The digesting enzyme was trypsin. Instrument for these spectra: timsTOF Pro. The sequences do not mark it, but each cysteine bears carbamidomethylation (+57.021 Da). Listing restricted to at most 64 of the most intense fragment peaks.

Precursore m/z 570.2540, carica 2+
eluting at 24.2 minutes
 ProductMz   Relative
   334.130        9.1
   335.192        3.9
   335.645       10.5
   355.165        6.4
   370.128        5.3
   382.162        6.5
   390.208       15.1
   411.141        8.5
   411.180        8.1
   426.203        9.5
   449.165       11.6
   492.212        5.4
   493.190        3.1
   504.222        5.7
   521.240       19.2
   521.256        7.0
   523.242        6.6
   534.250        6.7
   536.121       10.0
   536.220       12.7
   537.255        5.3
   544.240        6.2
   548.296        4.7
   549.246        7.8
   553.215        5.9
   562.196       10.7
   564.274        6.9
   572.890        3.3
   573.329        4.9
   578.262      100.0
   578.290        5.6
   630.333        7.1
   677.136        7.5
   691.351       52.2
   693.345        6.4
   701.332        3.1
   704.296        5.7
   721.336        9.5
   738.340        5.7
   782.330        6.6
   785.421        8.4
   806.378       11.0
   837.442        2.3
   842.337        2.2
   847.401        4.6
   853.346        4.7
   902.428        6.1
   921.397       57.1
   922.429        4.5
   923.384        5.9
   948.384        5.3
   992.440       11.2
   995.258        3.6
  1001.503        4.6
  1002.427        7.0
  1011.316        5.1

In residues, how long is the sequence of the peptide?
Residue count: 11.

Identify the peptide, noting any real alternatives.
1. FADDLGMGGTR (99%)

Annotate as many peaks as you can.
390.208 -> y4, 449.165 -> b4, 504.222 -> y5-NH3, 521.256 -> y5, 544.240 -> b5-H2O, 578.262 -> y6, 691.351 -> y7, 806.378 -> y8, 921.397 -> y9, 992.440 -> y10